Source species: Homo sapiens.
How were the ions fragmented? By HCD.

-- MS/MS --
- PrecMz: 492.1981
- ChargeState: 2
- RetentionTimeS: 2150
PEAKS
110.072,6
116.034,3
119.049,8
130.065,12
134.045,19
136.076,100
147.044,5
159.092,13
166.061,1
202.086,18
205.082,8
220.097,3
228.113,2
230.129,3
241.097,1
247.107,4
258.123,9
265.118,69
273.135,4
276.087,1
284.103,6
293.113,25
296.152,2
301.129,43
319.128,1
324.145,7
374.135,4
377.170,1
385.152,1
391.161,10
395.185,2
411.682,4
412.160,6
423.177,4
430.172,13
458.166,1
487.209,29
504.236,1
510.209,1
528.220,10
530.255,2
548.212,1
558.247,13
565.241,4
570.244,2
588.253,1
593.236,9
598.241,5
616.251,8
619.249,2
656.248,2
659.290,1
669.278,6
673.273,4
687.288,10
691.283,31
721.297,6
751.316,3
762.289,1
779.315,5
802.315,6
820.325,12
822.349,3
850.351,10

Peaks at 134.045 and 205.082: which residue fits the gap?
Here the gap is 71.037, a match for alanine (A) with its residue mass of 71.037.

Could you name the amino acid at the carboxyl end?
Aspartate [D].

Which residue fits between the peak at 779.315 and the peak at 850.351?
A difference of 71.036 is observed; it matches alanine (A), residue mass 71.037.

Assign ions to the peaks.
136.076: immonium Y, 265.118: a2, 301.129: int YH, 691.283: y5, 487.209: int YHW, 293.113: b2, 134.045: y1, 159.092: immonium W, 558.247: int YHWA, 430.172: int EYH, 820.325: y6, 850.351: b6, 391.161: y3, 528.220: y4, 258.123: int WA, 593.236: b4, 205.082: y2, 616.251: int EYHW, 324.145: int HW, 110.072: immonium H, 802.315: y6-H2O, 412.160: int EYH-H2O, 779.315: b5, 565.241: a4, 273.135: int YH-CO, 673.273: y5-H2O, 751.316: a5, 116.034: y1-H2O, 230.129: int WA-CO, 296.152: int HW-CO, 395.185: int HWA, 510.209: y4-H2O

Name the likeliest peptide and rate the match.
YEYHWAD, high, 99%